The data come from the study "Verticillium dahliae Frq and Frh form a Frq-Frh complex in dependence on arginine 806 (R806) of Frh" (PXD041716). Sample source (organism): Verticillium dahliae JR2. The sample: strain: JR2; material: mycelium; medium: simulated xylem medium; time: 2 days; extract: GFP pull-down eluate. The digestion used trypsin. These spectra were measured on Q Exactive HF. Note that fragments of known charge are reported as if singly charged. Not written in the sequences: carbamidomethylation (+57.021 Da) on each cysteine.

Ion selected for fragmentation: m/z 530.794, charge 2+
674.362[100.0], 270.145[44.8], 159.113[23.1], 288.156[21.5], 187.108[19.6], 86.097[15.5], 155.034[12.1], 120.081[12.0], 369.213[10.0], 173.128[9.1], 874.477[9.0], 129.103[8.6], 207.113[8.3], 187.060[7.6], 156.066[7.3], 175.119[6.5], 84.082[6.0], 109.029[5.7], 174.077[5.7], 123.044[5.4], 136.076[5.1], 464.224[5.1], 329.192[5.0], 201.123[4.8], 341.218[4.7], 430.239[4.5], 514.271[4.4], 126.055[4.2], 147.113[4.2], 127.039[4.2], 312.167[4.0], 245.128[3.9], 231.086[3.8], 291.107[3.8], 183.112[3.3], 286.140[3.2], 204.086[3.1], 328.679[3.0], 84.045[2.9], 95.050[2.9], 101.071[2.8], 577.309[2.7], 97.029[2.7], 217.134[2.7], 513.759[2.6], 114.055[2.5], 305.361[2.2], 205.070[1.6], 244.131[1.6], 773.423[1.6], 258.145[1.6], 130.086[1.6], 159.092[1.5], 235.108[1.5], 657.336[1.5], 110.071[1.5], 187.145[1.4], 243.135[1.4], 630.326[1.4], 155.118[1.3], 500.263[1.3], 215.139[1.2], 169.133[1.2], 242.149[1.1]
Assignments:
- imm. F, 120.081
- a_2, 159.113
- internal VT-CO, 173.128
- y_1, 175.119
- internal VT-H2O, 183.112
- b_2, 187.108
- internal VT, 201.123
- internal PF-CO, 217.134
- internal PF, 245.128
- b_3-H2O, 270.145
- b_3, 288.156
- y_3-NH3, 312.167
- y_6-H2O²⁺, 328.679
- y_3, 329.192
- b_4-H2O, 369.213
- y_4, 430.239
- y_5, 577.309
- y_6-NH3, 657.336
- y_6, 674.362
- y_7, 773.423
- y_8, 874.477
Suggested sequence: SVTVPFTPGR
Confidence: confident, 99%
Alternatives: none close
Mods: none
Monoisotopic mass: 1059.5713 Da
Intensity explained: 64%
Cleavages seen: 7 of 9
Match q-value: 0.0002
Protein: Catalase-peroxidase (katG, A0A2J8CR15)
Species: Verticillium dahliae
Observed mass: 1059.573 Da
Cleavage: one end was not made by the enzyme